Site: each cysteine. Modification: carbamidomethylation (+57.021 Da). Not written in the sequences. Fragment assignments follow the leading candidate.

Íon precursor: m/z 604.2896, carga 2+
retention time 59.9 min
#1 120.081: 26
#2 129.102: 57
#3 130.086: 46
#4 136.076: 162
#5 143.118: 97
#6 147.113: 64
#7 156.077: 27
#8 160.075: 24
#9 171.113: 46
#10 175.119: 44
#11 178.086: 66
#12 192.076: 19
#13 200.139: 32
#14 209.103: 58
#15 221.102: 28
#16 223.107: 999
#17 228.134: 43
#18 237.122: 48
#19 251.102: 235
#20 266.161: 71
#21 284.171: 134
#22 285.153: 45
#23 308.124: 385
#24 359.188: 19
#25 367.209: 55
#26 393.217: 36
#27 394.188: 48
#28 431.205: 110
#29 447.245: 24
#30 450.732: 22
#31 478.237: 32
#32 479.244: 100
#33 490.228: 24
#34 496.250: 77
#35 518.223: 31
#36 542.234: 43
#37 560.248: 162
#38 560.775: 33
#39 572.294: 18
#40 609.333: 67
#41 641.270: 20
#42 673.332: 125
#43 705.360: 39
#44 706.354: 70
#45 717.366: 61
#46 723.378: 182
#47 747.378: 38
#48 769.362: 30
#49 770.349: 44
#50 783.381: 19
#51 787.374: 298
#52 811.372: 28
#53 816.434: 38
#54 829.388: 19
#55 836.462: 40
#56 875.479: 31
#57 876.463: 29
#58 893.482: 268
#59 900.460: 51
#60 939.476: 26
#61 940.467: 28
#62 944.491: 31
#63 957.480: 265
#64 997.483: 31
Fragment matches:
129.102,y1-H2O
130.086,y1-NH3
136.076,Y immonium
143.118,internal GL-CO
147.113,y1
171.113,internal GL
200.139,internal LN-CO
223.107,a2
228.134,internal LN
251.102,b2
266.161,y2-H2O
284.171,y2
285.153,internal GLN
308.124,b3
367.209,y3-CH4SO
394.188,y6++
431.205,y3
447.245,y8-CH4SO++
450.732,y7++
479.244,y8++
496.250,y4-CH4SO
518.223,b5-NH3
542.234,y4-H2O
560.248,y4
560.775,y9++
572.294,precursor-CH4SO++
609.333,y5-CH4SO
673.332,y5
723.378,y6-CH4SO
769.362,y6-H2O
770.349,y6-NH3
787.374,y6
836.462,y7-CH4SO
893.482,y8-CH4SO
900.460,y7
939.476,y8-H2O
957.480,y8
Candidate: SYGLNIEM[+15.9949]HK, very strong
Modified residues: oxidation on M8
Molecular formula: C52H82N14O17S
Intensity explained: 83%
Bond coverage: 9 of 9
Observed mass: 1206.565 Da
Order not fixed by the main ion series: none

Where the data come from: Sample source (organism): Homo sapiens. Experimental condition: run type: fraction series; strain: HEK293; material: cells; dose: 250 µg peptide; fraction: 06. The fragmentation method was HCD.